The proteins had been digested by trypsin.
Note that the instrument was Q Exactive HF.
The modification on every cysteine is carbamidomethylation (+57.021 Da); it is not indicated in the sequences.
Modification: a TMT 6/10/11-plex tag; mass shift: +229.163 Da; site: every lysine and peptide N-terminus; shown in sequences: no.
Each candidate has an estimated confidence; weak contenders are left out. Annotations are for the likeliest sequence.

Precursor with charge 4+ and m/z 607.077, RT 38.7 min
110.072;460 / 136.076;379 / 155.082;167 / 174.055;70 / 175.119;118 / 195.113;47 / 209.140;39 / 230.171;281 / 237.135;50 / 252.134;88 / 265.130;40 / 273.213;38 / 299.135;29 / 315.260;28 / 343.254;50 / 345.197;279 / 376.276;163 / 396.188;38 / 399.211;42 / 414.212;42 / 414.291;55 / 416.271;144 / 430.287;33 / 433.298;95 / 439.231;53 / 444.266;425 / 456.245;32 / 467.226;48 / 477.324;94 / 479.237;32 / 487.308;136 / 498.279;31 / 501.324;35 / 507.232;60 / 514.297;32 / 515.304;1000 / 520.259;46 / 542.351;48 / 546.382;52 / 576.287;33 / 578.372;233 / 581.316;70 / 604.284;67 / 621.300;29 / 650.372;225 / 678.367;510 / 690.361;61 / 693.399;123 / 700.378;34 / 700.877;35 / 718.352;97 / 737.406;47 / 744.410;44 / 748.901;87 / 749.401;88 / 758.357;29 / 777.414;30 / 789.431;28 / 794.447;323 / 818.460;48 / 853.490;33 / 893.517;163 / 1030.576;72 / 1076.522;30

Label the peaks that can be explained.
{"376.276": "y1", "477.324": "y2", "578.372": "y3", "693.399": "y4", "794.447": "y5", "893.517": "y6", "1030.576": "y7", "700.378": "y11 2+", "748.901": "y12 2+", "777.414": "y13 2+", "345.197": "b1", "444.266": "b2", "515.304": "b3", "678.367": "b4", "416.271": "a2", "487.308": "a3", "650.372": "a4", "155.082": "internal-PG", "195.113": "internal-PP", "209.140": "internal-HV-CO", "237.135": "internal-HV", "252.134": "internal-PPG", "299.135": "internal-PSN", "396.188": "internal-PPSN", "467.226": "internal-PPSNA", "507.232": "internal-PSNAH", "604.284": "internal-PPSNAH", "110.072": "Imm-H", "136.076": "Imm-Y", "230.171": "whole tag", "700.877": "y11 2+ M+1", "749.401": "y12 2+ M+1"}

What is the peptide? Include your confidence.
DVAYPPGPPSNAHVTDTTK
ID confidence: 0.99
Competing matches: none close

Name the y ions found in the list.
y1, y2, y3, y4, y5, y6, y7, y11, y12 and y13.

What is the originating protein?
Titin (Ttn, A2ASS6), residues 22457 to 22475.

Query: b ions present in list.
b1, b2, b3 and b4.